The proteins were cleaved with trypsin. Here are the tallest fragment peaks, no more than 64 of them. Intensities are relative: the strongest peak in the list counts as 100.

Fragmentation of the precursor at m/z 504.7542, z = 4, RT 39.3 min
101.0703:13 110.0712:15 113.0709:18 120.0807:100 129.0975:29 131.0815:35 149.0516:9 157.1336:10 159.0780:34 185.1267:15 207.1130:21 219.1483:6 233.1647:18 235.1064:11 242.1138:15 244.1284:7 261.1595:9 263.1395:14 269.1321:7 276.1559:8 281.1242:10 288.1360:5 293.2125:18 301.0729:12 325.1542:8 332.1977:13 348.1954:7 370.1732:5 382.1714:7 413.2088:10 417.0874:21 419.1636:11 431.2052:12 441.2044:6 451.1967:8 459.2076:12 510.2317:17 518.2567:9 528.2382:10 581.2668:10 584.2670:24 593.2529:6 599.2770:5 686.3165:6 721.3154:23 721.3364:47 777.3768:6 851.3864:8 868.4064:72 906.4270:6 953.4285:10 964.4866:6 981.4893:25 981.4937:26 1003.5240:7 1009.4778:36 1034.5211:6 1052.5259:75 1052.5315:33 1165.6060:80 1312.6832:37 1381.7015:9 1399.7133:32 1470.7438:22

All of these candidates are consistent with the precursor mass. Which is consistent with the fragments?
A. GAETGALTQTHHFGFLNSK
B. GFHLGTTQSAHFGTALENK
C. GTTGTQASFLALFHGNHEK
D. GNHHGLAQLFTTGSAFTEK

Candidate C, GTTGTQASFLALFHGNHEK. Tally of matched b and y ions: 0 for A, 2 for B, 14 for C and 1 for D.

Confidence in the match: 99%
Fragment assignments: imm Q (101.0703), imm H (110.0712), imm F (120.0807), a2 (131.0815), internal-LA-CO (157.1336), b2 (159.0780), internal-LA (185.1267), y3^2+ (207.1130), internal-FL-CO (233.1647), internal-SF (235.1064), b3-H2O (242.1138), internal-FL (261.1595), y2 (276.1559), internal-FLA (332.1977), y3 (413.2088), y4-NH3 (510.2317), y9-NH3^2+ (518.2567), b6-H2O (528.2382), b7-H2O (599.2770), b8-H2O (686.3165), y6 (721.3364), b9 (851.3864), y7 (868.4064), b10 (964.4866), y8 (981.4893), y9-H2O (1034.5211), y9 (1052.5259), y10 (1165.6060), y11 (1312.6832), y12-H2O (1381.7015), y12 (1399.7133), y13 (1470.7438)